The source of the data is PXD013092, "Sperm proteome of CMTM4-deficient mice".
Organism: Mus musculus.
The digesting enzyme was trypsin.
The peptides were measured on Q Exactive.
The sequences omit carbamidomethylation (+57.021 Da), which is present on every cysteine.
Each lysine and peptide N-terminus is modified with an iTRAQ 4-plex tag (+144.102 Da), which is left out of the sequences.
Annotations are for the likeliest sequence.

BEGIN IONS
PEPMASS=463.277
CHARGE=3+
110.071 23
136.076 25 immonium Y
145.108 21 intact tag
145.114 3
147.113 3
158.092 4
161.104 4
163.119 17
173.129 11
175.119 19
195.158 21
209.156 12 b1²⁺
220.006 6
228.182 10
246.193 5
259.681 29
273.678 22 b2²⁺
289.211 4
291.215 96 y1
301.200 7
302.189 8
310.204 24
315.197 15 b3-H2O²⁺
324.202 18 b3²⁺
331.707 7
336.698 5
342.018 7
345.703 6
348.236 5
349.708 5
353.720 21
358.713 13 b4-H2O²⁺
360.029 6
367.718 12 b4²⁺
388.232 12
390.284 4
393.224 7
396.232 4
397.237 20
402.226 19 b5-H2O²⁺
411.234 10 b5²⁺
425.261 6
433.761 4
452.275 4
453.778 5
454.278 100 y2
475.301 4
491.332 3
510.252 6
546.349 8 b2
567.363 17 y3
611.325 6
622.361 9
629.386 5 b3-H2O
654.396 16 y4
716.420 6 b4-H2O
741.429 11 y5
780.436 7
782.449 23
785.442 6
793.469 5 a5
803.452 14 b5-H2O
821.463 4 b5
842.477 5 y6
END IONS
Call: KETSSLYK [99%]
Share of listed intensity explained: 54%
Cleavages seen: 7 of 7
Protein's organism: Mus musculus
Stretches of unproven order: none